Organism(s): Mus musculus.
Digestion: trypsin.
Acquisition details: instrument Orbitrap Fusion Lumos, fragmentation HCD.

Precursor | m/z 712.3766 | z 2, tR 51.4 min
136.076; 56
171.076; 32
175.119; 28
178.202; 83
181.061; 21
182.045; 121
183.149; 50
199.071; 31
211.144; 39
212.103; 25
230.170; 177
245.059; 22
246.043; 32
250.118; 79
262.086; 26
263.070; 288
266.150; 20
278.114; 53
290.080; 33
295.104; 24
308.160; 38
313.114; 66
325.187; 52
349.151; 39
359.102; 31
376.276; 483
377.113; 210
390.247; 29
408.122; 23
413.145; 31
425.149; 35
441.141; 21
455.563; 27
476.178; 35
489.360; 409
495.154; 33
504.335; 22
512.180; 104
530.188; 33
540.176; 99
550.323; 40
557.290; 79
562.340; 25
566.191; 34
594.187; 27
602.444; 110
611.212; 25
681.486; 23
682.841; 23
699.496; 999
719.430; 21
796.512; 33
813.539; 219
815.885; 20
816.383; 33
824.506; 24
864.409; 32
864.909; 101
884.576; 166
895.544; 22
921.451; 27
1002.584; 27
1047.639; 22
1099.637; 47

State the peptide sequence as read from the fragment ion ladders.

With m/z 712.3766 and charge 2+, the precursor has a neutral mass of 1422.739 Da.

From the C-terminus, the y series, with water plus one proton (19.018) as its origin:
y1 376.276: +357.258 = K(+229.16)
y2 489.360: +113.084 = L/I
y3 602.444: +113.084 = L/I
y4 699.496: +97.052 = P
y5 813.539: +114.043 = N
y6 884.576: +71.037 = A
y7 1047.639: +163.063 = Y
Delta (MH+ - last y): 376.11 = an unread stretch

b ladder, read from the N-terminal end, beginning with a proton (1.007):
b2 263.070: +262.063 = a gap, perhaps D + M(+15.99), or M + M
b3 377.113: +114.043 = N
b4 540.176: +163.063 = Y
b5 611.212: +71.036 = A

Putting the steps together: (262.063 Da)NYANPLLK(tmt). This is not a full sequence. L = Leu or Ile.

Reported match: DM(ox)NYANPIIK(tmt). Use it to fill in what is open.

The gap of 262.063 is DM(ox), calculated 262.062.
Whole peptide: calculated 1422.738 Da, measured 1422.739.

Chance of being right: 0.99
Fragment assignments: y(4) = 699.496; y(1) = 376.276; y(2) = 489.360; b(2) = 263.070; y(5) = 813.539; b(3) = 377.113; tag ion = 230.170; y(6) = 884.576; y(3) = 602.444; a(4) = 512.180; b(4) = 540.176; internal NY-CO = 250.118; b(3)-CH4SO = 313.114; imm(Y) = 136.076; internal NY = 278.114; internal NPI = 325.187; internal PI-CO = 183.149; internal PI = 211.144; internal NYA = 349.151; internal M(ox)NY = 425.149; b(4)-CH4SO = 476.178; y(5)-NH3 = 796.512; b(2)-CH4SO = 199.071; b(3)-H2O = 359.102; b(5)-NH3 = 594.187; internal M(ox)N = 262.086; internal NP = 212.103; b(5) = 611.212; y(4)-H2O = 681.486; b(2)-H2O = 245.059; y(7) = 1047.639